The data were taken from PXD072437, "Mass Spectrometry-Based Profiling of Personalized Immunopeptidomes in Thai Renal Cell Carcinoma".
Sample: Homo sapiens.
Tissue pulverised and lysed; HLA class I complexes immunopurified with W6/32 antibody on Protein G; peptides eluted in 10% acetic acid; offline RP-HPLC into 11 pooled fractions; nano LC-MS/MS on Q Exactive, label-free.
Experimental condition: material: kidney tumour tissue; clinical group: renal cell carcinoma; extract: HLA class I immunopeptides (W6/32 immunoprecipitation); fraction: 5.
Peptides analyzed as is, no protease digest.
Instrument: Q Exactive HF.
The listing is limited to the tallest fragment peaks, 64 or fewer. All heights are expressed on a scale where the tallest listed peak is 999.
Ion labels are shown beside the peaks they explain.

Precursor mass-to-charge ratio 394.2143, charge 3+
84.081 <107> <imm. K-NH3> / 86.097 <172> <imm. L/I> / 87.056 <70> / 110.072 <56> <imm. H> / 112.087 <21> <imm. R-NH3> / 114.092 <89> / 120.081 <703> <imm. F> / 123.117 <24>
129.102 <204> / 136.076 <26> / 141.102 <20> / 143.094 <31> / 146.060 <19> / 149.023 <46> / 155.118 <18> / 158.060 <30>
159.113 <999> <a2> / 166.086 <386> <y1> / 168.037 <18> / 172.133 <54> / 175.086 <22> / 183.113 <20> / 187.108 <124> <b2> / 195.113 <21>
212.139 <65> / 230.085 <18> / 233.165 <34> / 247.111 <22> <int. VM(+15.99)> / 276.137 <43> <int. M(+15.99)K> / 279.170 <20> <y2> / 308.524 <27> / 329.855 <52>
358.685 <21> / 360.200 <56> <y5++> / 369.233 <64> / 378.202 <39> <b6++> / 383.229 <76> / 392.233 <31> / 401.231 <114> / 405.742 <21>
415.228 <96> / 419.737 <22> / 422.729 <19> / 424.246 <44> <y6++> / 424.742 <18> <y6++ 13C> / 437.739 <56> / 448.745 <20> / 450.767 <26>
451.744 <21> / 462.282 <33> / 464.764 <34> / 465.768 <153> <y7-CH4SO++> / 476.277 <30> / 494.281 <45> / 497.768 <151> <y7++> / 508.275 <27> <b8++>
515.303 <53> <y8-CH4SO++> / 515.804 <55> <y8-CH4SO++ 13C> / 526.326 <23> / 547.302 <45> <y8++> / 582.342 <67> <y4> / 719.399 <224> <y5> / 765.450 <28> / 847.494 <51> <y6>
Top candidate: SVM(+15.99)KHRFLF
Posterior probability: 0.99
Calculated monoisotopic mass: 1179.6223 Da; Matched intensity: 68%; From protein: Aspartate aminotransferase, cytoplasmic (GOT1, P17174); Position in protein: 211-219; Species: Homo sapiens; Neutral mass: 1179.621 Da; Order not shown by the fragments: none